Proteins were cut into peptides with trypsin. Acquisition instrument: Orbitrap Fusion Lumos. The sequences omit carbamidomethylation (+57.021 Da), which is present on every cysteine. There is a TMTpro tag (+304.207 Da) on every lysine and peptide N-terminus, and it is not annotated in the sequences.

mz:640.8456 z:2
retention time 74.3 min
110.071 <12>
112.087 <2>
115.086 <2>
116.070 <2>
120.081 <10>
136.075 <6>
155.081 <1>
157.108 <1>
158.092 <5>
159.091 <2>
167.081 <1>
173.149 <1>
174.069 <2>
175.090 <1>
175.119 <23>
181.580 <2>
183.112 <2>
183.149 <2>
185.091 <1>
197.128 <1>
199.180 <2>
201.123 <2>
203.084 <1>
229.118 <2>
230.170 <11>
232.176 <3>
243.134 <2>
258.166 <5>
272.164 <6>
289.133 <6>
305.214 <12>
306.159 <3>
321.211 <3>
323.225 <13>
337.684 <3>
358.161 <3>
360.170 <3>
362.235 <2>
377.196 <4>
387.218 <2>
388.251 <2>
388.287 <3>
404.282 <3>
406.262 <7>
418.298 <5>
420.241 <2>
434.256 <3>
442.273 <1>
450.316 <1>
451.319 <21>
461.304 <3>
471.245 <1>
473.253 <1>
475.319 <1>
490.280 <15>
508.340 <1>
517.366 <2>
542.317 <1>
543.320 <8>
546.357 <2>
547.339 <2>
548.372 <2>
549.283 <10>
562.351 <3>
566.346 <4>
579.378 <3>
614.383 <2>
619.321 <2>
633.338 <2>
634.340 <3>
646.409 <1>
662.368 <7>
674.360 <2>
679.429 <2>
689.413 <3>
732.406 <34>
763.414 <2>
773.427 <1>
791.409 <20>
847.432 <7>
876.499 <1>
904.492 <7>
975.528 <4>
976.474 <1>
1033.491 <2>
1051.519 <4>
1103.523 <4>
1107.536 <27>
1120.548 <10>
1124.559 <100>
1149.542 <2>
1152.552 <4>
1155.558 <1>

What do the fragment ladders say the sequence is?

The 2+ precursor ion, m/z 640.8456, has neutral mass 1279.677 Da.

From a start of water plus a proton (19.018), the y ions read from the C-terminal end:
y1 175.119: +156.101 = R
y2 306.159: +131.040 = M
y3 377.196: +71.037 = A
y4 490.280: +113.084 = L/I
y5 619.321: +129.041 = E
y6 732.406: +113.085 = L/I
y7 847.432: +115.026 = D
What is left from the last y ion to MH+: 433.25 = E with the terminal +304.21

b series, reading in from the N-terminus, initial value a proton (1.007):
b1 434.256: +433.249 = E with the terminal +304.21
b2 549.283: +115.027 = D
b3 662.368: +113.085 = L/I
b4 791.409: +129.041 = E
b5 904.492: +113.083 = L/I
b6 975.528: +71.036 = A
MH+ less water exceeds the last b ion by 287.15, corresponding to a gap (could be M + R, or T + W, in either order)

The matching sequence is EDLELAMR, which has a calculated mass of 1279.677 Da. The ladders do not distinguish L from I.

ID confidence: high
Matched peaks: 732.406: y(6), 175.119: y(1), 791.409: b(4), 490.280: y(4), 305.214: cleaved tag, 549.283: b(2), 847.432: y(7), 904.492: b(5), 406.262: a(1), 662.368: b(3), 289.133: y(2)-NH3, 158.092: y(1)-NH3, 975.528: b(6), 377.196: y(3), 358.161: internal DLE, 306.159: y(2), 434.256: b(1), 360.170: y(3)-NH3, 619.321: y(5), 763.414: a(4), 112.087: imm R-NH3, 157.108: y(1)-H2O, 876.499: a(5), 471.245: internal DLEL, 473.253: y(4)-NH3